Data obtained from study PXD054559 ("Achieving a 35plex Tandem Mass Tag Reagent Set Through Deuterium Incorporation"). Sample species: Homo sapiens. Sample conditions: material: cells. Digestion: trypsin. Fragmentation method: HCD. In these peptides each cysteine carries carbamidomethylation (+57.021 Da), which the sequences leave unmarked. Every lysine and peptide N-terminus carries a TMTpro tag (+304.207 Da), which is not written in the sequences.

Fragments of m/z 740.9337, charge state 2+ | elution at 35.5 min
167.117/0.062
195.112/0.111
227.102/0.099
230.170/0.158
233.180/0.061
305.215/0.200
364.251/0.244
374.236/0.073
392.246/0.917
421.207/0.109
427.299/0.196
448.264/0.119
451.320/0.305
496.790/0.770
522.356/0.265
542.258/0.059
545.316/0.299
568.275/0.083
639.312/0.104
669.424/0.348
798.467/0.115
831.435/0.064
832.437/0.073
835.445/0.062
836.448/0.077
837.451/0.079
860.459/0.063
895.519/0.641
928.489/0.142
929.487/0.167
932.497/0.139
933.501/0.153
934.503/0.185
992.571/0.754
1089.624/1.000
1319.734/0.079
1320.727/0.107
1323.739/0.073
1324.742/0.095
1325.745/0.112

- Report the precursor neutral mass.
  Subtract 1.00728 from the m/z and multiply the result by 2: 1479.853 Da.

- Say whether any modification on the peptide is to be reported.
  None.

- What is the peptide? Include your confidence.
  1. SPPPEFAK: 99%

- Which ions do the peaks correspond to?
  y1+	451.320
y2+	522.356
y3+	669.424
y4+	798.467
y5+	895.519
y5++	448.264
y6+	992.571
y6++	496.790
y7+	1089.624
y7++	545.316
b1+	392.246
a1+	364.251
internal PP-CO	167.117
internal PP	195.112
internal PE	227.102
internal PPPE	421.207
internal PPEFA	542.258
internal PPPEF	568.275
internal PPPEFA	639.312
intact tag	305.215

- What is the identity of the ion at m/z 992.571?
  The peak at m/z 992.571 comes from y6+, that is, the last 6 residues (PPEFAK), charge 1+.

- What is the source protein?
  Importin subunit alpha-5 (KPNA1, P52294), residues 244 to 251.

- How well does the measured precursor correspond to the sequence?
  The calculated m/z equals 740.9364; accordingly, the error equals -3.7 ppm.